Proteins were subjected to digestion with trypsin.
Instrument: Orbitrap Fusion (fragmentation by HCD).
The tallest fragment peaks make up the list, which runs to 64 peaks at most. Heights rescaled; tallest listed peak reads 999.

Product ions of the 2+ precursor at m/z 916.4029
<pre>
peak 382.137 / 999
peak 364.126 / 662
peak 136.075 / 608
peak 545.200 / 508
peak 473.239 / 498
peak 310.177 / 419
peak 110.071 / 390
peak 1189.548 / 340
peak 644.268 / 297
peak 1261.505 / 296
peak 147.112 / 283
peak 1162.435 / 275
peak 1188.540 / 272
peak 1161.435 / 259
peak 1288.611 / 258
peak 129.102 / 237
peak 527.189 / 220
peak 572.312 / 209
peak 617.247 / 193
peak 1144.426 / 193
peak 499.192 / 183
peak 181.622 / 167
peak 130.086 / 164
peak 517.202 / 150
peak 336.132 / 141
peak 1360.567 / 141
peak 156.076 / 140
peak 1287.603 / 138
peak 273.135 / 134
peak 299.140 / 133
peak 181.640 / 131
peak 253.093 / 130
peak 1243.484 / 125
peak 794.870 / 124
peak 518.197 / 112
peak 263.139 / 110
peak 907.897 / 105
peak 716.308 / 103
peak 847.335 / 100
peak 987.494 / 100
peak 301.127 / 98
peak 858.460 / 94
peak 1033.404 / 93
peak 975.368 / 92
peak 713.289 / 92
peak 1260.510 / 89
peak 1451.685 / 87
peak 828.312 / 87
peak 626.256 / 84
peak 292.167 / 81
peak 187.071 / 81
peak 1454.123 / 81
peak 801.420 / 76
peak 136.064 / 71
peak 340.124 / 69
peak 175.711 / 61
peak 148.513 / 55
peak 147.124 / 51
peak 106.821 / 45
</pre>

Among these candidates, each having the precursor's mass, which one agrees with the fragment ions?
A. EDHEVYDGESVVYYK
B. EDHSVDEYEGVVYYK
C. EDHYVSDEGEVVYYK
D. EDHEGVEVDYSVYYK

C, which is EDHYVSDEGEVVYYK.

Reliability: very high
Annotation: 110.071 [imm H], 129.102 [y1-H2O], 130.086 [y1-NH3], 136.075 [imm Y], 147.112 [y1], 187.071 [internal-EG], 253.093 [internal-DH], 263.139 [internal-YV], 273.135 [internal-HY-CO], 292.167 [y2-H2O], 301.127 [internal-HY], 310.177 [y2], 364.126 [b3-H2O], 382.137 [b3], 473.239 [y3], 517.202 [a4], 527.189 [b4-H2O], 545.200 [b4], 572.312 [y4], 626.256 [b5-H2O], 644.268 [b5], 713.289 [b6-H2O], 828.312 [b7-H2O], 907.897 [parent-NH3^2], 975.368 [b8], 1161.435 [b10], 1162.435 [b10 13C], 1188.540 [y10], 1189.548 [y10 13C], 1260.510 [b11], 1287.603 [y11]